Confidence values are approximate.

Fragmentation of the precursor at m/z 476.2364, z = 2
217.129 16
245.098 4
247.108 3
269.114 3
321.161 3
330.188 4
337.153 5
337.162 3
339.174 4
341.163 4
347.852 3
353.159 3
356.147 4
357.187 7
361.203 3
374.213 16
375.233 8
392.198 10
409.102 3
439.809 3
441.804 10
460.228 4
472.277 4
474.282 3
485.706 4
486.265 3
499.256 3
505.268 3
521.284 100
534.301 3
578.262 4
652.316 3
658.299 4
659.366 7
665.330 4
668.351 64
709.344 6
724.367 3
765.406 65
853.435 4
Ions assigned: 521.284 -> y4 | 765.406 -> y6 | 668.351 -> y5 | 374.213 -> y3 | 392.198 -> int. PFF | 357.187 -> y3-NH3 | 578.262 -> b5
Candidates:
1. DAPFFAQR | very high
Modifications: none
Chemical formula: C44H62N12O12
Error: -2.9 ppm
Share of listed intensity explained: 65%
Backbone bonds with an ion: 4 of 7
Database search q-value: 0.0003
Protein match: AraC-family transcriptional regulator (CCNA_02611, A0A0H3CCK2)
Taxon: Caulobacter vibrioides

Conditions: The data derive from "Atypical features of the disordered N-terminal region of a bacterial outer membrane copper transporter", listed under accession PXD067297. organism=Caulobacter vibrioides NA1000. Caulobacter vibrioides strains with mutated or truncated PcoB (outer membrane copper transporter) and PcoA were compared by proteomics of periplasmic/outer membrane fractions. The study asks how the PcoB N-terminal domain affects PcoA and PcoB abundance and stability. Experimental condition: strain: NA1000; medium: PYE. Digestion was done with trypsin. Note that the instrument was timsTOF Pro.